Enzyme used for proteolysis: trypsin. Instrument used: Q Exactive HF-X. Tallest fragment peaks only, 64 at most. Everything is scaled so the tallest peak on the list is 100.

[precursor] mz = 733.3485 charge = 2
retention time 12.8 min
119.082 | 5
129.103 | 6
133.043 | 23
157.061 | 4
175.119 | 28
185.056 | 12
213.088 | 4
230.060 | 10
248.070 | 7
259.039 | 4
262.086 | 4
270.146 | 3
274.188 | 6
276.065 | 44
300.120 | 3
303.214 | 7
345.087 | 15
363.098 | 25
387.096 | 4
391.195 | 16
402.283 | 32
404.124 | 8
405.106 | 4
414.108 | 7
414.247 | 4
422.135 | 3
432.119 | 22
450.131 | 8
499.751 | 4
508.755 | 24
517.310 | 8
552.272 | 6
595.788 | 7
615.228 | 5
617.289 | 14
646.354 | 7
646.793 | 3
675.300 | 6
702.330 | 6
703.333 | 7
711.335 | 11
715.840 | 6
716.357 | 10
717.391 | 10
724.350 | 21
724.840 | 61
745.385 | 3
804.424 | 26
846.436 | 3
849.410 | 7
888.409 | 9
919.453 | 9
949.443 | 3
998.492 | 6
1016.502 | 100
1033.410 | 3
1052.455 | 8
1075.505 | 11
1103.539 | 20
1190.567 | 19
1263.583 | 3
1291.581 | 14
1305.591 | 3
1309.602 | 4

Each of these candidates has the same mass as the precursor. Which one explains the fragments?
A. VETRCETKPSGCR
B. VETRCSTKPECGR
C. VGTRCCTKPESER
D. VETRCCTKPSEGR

Option C: VGTRCCTKPESER.

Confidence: very strong, 99%
Peaks accounted for:
129.103	a2
175.119	y1
391.195	y3
414.247	b4
617.289	y5
646.793	y11-NH3²⁺
675.300	y12-NH3²⁺
724.350	prec-H2O²⁺
724.840	prec-NH3²⁺
745.385	y6
846.436	y7
849.410	b8
949.443	y8
1052.455	y9
1075.505	b10
1263.583	a12
1291.581	b12
1309.602	y11